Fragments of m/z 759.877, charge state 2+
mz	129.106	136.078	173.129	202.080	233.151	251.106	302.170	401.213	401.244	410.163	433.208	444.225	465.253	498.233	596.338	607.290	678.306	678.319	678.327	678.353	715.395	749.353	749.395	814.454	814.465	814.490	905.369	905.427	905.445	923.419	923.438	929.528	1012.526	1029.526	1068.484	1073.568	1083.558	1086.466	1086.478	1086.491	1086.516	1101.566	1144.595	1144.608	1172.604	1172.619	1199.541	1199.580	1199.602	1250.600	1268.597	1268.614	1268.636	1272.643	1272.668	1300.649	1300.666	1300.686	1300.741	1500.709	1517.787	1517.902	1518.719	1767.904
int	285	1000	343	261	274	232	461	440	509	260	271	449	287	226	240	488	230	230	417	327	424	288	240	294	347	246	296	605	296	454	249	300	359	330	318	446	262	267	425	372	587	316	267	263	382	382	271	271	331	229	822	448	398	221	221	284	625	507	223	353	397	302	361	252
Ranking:
1. SNNKYAASSYLSLT | 99%
Calculated mass: 1517.7362 Da
Residues whose order the peaks leave open: S1-N2, N3-K4, L13-T14
Annotated peaks: 136.078 (Imm-Y) | 202.080 (b2+) | 233.151 (y2+) | 302.170 (y3-H2O+) | 444.225 (b4+) | 596.338 (y5+) | 607.290 (b5+) | 678.319 (b6+) | 749.353 (b7+) | 905.427 (b9-H2O+) | 923.419 (b9+) | 1068.484 (b10-H2O+) | 1086.491 (b10+) | 1199.580 (b11+) | 1268.597 (b12-H2O+) | 1300.649 (y12-NH3+)

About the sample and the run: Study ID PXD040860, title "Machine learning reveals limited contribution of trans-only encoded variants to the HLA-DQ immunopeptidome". The sample was prepared from Homo sapiens. Conditions of this sample: run type: fraction series; strain: IHW09031; material: HLA-homozygous B lymphoblastoid cells; medium: RPMI with 15% fetal bovine serum and sodium pyruvate; extract: HLA-DQ-bound peptides (SPVL3 antibody affinity eluate); fraction: RP-HPLC fraction 21. Protease treatment was omitted before the peptides were measured. The spectra were recorded on TripleTOF 5600.